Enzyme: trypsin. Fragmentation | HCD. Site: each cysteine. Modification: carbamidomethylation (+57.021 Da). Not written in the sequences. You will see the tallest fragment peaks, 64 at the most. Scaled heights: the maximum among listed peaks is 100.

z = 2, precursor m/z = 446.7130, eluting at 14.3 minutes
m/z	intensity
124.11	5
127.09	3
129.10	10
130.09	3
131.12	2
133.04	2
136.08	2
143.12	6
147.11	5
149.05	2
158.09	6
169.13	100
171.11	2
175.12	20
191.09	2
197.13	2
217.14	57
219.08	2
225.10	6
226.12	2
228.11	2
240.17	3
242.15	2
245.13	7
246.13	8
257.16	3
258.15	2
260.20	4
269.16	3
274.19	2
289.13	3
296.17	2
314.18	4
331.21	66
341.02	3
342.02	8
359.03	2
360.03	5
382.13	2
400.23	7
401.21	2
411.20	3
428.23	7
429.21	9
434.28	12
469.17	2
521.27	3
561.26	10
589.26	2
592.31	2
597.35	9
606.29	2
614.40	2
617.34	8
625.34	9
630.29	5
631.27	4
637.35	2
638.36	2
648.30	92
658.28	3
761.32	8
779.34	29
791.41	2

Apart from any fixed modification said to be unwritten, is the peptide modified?
Yes, the peptide bears deamidation on N5.

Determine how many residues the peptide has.
Residues: 8.

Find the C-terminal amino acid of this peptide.
R = arginine.

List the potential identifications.
LMSDN[Deamidated]GVR
Certainty: 99%

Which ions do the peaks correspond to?
158.09 y1-NH3, 175.12 y1, 191.09 internal MS-CO, 217.14 a2, 219.08 internal MS, 245.13 b2, 257.16 y2-NH3, 274.19 y2, 314.18 y3-NH3, 331.21 y3, 428.23 y4-H2O, 429.21 y4-NH3, 561.26 y5, 630.29 y6-H2O, 631.27 y6-NH3, 648.30 y6, 761.32 y7-H2O, 779.34 y7

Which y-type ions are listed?
y1, y2, y3, y5, y6 and y7.

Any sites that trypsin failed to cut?
No site was missed.